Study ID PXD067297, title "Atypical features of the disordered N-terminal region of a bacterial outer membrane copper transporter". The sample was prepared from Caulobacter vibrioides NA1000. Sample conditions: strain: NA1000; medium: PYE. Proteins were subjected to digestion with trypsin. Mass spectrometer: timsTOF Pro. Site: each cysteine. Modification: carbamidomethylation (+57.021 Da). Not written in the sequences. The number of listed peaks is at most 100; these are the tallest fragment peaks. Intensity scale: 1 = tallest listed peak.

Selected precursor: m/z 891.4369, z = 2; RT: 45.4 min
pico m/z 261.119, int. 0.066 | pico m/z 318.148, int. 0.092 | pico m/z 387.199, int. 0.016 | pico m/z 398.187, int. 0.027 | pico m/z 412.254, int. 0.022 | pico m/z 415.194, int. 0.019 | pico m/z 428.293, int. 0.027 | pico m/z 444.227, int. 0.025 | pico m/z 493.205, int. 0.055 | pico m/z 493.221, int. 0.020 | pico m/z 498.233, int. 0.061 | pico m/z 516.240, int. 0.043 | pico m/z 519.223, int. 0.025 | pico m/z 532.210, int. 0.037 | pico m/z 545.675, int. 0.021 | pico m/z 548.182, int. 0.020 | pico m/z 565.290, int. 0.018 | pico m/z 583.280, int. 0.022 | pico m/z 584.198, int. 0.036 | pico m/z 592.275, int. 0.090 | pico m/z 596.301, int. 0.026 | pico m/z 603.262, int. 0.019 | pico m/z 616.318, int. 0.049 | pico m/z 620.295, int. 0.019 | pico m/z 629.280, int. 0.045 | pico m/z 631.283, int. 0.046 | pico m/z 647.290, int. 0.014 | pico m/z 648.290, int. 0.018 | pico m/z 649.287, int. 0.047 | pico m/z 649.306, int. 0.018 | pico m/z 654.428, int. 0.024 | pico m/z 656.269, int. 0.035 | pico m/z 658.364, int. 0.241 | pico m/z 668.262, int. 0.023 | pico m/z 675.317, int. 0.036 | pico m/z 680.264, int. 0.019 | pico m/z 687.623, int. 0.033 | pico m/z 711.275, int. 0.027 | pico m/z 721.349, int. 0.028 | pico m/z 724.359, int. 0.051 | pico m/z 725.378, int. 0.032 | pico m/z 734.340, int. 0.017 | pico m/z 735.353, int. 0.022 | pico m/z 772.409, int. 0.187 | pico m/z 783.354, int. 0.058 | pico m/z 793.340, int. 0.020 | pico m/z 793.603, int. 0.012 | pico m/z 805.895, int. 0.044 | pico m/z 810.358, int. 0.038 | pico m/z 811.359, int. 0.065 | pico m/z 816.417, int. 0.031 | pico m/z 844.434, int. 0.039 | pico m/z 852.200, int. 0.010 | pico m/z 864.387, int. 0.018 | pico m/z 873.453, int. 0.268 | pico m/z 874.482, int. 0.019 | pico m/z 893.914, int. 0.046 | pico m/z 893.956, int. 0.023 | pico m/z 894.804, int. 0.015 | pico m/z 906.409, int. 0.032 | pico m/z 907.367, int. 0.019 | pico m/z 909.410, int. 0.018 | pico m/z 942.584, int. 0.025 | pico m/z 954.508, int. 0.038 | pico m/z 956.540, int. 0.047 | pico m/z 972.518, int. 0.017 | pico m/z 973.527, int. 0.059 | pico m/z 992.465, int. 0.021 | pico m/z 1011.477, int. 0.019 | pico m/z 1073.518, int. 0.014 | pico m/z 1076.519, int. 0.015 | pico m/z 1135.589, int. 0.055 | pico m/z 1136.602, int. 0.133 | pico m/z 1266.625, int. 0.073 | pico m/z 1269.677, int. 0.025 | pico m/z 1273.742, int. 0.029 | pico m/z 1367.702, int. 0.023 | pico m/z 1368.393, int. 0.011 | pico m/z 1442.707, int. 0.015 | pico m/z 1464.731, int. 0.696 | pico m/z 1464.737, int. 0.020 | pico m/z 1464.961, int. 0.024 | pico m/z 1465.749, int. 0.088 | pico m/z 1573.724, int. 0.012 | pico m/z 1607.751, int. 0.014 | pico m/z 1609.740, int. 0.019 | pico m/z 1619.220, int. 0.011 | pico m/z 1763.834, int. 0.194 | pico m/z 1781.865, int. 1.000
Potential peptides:
#1 GPYPTMYVTNPWTVR	99%
Mods: none; Formula: C83H120N20O22S; Theoretical neutral mass: 1780.8607 Da; Precursor mass error: -0.8 ppm; Explained intensity: 60%; Precursor neutral mass: 1780.859 Da; Order taken from the database: G1-Y3, P11-V14
Peak annotations:
b3 318.148
a4 387.199
b4 415.194
b5-H2O 498.233
b5 516.240
int. PTMYV 592.275
b6-H2O 629.280
b6 647.290
y5 658.364
y12-NH3++ 724.359
y6 772.409
y13-NH3++ 805.895
b7 810.358
y7 873.453
b8 909.410
y8-H2O 954.508
y8 972.518
b9-H2O 992.465
y9 1135.589
y10 1266.625
y11 1367.702
y12 1464.731
b14 1607.751
prec 1781.865